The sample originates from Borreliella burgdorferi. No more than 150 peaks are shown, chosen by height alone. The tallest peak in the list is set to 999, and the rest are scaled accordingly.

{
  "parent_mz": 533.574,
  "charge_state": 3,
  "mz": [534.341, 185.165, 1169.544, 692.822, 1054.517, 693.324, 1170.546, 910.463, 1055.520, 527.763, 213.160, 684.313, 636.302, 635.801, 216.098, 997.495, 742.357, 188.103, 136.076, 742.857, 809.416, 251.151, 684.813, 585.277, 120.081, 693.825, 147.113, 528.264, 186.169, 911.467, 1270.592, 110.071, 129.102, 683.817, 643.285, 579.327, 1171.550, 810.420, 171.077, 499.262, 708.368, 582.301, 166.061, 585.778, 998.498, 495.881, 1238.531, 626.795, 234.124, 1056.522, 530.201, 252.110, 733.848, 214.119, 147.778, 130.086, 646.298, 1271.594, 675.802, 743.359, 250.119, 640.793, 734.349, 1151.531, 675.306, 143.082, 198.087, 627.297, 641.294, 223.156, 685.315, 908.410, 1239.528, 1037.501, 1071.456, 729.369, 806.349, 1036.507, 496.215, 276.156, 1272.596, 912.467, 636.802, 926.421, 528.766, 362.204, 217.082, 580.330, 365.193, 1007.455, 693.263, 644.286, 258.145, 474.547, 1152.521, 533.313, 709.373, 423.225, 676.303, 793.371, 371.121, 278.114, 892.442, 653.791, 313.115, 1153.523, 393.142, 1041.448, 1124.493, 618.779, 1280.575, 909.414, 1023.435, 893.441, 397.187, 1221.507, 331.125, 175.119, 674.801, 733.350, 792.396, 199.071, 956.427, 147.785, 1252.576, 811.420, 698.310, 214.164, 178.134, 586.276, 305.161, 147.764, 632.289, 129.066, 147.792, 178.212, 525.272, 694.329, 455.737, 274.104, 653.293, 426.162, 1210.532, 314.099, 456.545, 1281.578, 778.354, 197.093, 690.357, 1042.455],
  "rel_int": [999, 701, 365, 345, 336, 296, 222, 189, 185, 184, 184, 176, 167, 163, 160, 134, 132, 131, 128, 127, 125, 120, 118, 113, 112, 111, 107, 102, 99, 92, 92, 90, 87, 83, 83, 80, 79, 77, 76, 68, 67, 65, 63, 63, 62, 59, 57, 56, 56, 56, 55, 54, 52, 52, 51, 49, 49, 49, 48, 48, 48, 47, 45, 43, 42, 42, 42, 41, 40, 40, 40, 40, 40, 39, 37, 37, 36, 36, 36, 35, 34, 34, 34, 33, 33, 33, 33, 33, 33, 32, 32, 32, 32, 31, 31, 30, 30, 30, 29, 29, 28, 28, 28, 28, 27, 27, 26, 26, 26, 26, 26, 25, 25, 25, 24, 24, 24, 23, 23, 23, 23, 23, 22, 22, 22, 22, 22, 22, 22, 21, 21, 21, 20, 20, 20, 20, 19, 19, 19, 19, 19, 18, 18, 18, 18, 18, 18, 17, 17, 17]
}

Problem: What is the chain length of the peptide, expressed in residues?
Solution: 12 amino acid residues.

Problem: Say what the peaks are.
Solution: y1+ +K 147.11; y3+ +NT 362.20; y4+ +H 499.26; y5+ +M(+15.99) 646.30; y6+ +F 793.37; y6++ 397.19; y7+ +Y 956.43; y8+ +D 1071.46; y11+++ +HNY 495.88; b2+ +LH 251.15; b3+ +N 365.19; b5+ +YD 643.29; b6+ +Y 806.35; y1-H2O+ 129.10; y1-NH3+ 130.09; y5-CH4SO+ 582.30; y6-CH4SO+ 729.37; y7-CH4SO+ 892.44; y8-CH4SO+ 1007.46; a2+ 223.16; a6+ 778.35; immonium H 110.07; immonium F 120.08; immonium Y 136.08; y11+++ isotope 496.22; b5+ isotope 644.29; y7-CH4SO+ isotope 893.44

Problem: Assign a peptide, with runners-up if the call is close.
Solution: LHNYDYFM(+15.99)HNTK
Certainty: 99%
Close rivals: none